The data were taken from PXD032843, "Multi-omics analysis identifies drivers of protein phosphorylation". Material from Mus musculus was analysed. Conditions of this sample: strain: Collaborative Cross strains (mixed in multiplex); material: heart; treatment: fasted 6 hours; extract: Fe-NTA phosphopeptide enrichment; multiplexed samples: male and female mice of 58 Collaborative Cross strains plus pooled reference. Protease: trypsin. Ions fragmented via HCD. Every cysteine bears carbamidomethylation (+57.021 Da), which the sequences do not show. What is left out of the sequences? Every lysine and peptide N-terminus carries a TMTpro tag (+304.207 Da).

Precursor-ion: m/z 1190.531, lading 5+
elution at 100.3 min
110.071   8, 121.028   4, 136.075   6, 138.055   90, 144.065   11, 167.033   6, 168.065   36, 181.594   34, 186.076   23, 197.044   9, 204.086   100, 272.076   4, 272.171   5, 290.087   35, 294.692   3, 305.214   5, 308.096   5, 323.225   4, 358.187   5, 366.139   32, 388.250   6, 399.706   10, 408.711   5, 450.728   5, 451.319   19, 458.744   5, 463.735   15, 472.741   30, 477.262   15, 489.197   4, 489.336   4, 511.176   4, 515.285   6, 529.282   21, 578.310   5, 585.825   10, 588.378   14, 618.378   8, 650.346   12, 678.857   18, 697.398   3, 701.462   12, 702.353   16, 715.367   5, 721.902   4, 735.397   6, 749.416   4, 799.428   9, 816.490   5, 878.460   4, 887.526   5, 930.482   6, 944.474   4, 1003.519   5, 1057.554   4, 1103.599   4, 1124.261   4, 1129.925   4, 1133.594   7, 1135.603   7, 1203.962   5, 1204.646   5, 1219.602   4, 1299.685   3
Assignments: none
Candidate: unassigned
Neutral mass: 5947.619 Da